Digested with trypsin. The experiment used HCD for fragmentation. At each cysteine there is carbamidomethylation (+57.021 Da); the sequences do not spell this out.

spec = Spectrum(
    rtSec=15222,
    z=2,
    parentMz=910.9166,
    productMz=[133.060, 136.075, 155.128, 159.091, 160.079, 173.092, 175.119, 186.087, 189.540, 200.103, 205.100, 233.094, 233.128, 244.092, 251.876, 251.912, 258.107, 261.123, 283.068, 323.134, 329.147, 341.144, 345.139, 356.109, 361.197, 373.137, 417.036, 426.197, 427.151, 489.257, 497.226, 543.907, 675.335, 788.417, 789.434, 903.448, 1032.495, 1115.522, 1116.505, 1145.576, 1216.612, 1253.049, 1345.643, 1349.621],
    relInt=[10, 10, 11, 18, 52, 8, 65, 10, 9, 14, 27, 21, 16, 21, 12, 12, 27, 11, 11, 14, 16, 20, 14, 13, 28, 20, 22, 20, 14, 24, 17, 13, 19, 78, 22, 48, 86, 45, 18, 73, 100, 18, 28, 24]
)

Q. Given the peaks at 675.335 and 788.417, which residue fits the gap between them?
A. gap=113.082; residue=leucine or isoleucine (L/I); residue mass=113.084

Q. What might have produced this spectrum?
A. MTDQEAIQ[+0.9840]DLWQWR 0.99

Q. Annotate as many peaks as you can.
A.
159.091: imm W
175.119: y1
205.100: a2
233.094: b2
244.092: internal DQ
258.107: internal QE
329.147: internal QEA
345.139: internal TDQ
361.197: y2
373.137: internal DQE
489.257: y3
675.335: y4
788.417: y5
903.448: y6
1032.495: y7
1145.576: y8
1216.612: y9
1345.643: y10

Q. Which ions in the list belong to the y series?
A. y1, y2, y3, y4, y5, y6, y7, y8, y9 and y10.

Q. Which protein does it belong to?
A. Nucleophosmin (NPM1, P06748), residues 278 to 291.

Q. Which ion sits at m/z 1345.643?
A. The ion at m/z 1345.643 is y10, corresponding to the last 10 residues (EAIQDLWQWR), charge 1+.

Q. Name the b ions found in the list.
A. b2.